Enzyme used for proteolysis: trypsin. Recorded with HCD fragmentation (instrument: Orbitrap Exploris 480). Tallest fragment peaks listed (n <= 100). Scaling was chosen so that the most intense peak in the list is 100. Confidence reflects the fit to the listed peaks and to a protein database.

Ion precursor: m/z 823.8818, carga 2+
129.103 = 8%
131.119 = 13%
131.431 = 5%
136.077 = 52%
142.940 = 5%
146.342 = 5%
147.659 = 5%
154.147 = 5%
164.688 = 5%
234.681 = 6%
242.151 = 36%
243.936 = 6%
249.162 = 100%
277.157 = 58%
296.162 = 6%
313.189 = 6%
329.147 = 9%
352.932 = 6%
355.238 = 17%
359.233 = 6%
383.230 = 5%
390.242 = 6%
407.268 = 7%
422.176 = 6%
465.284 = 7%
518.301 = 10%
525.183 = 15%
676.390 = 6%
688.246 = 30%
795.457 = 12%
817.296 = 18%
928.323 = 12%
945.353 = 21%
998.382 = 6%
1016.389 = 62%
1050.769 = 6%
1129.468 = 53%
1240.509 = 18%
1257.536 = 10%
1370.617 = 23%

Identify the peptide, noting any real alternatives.
1. YILQLAQEYCGDCK, confident, 99%

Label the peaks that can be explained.
| m/z | ion |
|---|---|
| 422.176 | y(4) |
| 525.183 | y(5) |
| 688.246 | y(6) |
| 817.296 | y(7) |
| 945.353 | y(8) |
| 1016.389 | y(9) |
| 1129.468 | y(10) |
| 1257.536 | y(11) |
| 1370.617 | y(12) |
| 277.157 | b(2) |
| 390.242 | b(3) |
| 518.301 | b(4) |
| 129.103 | y(1)-H2O |
| 928.323 | y(8)-NH3 |
| 998.382 | y(9)-H2O |
| 1240.509 | y(11)-NH3 |
| 249.162 | a(2) |
| 242.151 | LQ internal |
| 313.189 | QLA internal |
| 329.147 | AQE internal |
| 355.238 | ILQ internal |
| 136.077 | imm. Y |

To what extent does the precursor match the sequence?
By calculation the m/z is 823.8813, which means an error of +0.6 ppm.

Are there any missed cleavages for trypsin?
No.

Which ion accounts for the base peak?
The peak at m/z 249.162 belongs to a(2), i.e. the first 2 residues (YI), charge 1+, minus CO.